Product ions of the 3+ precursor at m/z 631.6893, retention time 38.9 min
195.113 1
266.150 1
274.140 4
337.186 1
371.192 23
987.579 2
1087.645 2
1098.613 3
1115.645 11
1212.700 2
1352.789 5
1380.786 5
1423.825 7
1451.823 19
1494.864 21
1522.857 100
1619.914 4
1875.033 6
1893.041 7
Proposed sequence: RAAPRPAPVAQPPAAAPPSA
Match confidence: 0.90
PTMs: none | Elemental formula: C84H137N27O23
Fragment assignments: 195.113 [PP internal], 266.150 [PAP internal], 274.140 [y3], 337.186 [PPAA internal], 371.192 [y4], 987.579 [b10], 1087.645 [a11], 1098.613 [b11-NH3], 1115.645 [b11], 1212.700 [b12], 1352.789 [a14], 1380.786 [b14], 1423.825 [a15], 1451.823 [b15], 1494.864 [a16], 1522.857 [b16], 1619.914 [b17], 1893.041 [p]

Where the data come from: Taxonomy: Homo sapiens. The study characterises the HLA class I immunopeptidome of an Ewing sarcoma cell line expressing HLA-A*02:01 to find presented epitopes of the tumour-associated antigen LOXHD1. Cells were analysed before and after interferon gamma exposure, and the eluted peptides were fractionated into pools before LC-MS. Sample conditions: run type: fraction series; strain: SK-N-MC expressing HLA-A*02:01; material: cells; health: Ewing sarcoma; treatment: untreated; extract: HLA class I peptides (bb7.2 immunoprecipitation); fraction: 2. Data were acquired on peptides that had not been treated with a protease. Acquired on Orbitrap Fusion.